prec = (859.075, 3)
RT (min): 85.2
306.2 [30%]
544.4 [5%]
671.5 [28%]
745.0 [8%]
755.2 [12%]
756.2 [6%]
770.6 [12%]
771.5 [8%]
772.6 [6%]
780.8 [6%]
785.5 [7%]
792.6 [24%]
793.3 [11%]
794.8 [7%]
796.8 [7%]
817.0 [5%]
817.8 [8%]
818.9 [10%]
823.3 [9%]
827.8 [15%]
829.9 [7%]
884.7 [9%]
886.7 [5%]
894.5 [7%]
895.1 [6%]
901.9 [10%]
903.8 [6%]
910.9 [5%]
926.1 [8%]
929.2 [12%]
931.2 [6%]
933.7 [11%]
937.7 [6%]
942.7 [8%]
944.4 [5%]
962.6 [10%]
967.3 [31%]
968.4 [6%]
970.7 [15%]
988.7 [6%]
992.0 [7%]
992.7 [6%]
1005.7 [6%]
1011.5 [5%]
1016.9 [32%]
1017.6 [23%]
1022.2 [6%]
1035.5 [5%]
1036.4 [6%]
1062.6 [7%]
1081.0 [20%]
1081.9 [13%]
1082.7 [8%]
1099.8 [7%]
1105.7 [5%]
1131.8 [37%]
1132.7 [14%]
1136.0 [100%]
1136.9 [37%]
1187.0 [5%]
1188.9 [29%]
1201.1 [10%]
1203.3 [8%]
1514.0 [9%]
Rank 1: AELTEVNEGRGIEDEYVHLDMR
Est. probability: 99%
Alternative assignments: nothing close
Modified residues: none
Molecular formula: C108H171N31O40S
Theoretical neutral mass: 2574.2020 Da
Intensity explained: 36%
Cleavages seen: 14 of 21
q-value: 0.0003
Order not shown by the fragments: A1-E2, N7-E8, G11-D14, H18-D20
Fragment matches:
m/z 306.2: y2+ +MR
m/z 671.5: y5+ +HLD
m/z 770.6: y6+ +V
m/z 933.7: y7+ +Y
m/z 1062.6: y8+ +E
m/z 817.0: y13++
m/z 967.3: y16++ +NEG
m/z 1016.9: y17++ +V
m/z 1081.0: y18++ +E
m/z 1131.8: y19++ +T
m/z 792.6: y20+++ +L
m/z 544.4: b5+
m/z 886.7: b8+ +VNE
m/z 1099.8: b10+ +GR
m/z 1514.0: b14+
m/z 903.8: b16++ +EY
m/z 1201.1: b21++
m/z 1082.7: b10-NH3+

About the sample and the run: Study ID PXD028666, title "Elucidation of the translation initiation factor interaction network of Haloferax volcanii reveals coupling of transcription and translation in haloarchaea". The sample is from Haloferax volcanii. The study maps the protein-protein interaction network of archaeal translation initiation factors and RNA polymerase subunits in Haloferax volcanii. N-terminally His6-tagged baits were overproduced in deletion or wild-type strains, affinity isolated under high salt, and co-isolated proteins identified by LC-MS/MS, with DHFR-overproducing and empty-vector strains as negative controls, in three biological replicates. Recorded for this sample: material: cytoplasmic extract, nickel affinity eluate; extract: His6-tag co-affinity isolation, tryptic digest. Enzyme used for proteolysis: trypsin. MS2 spectra: CID, acquired on LTQ Orbitrap Velos. The fragment scans are low resolution (about ±0.5 m/z).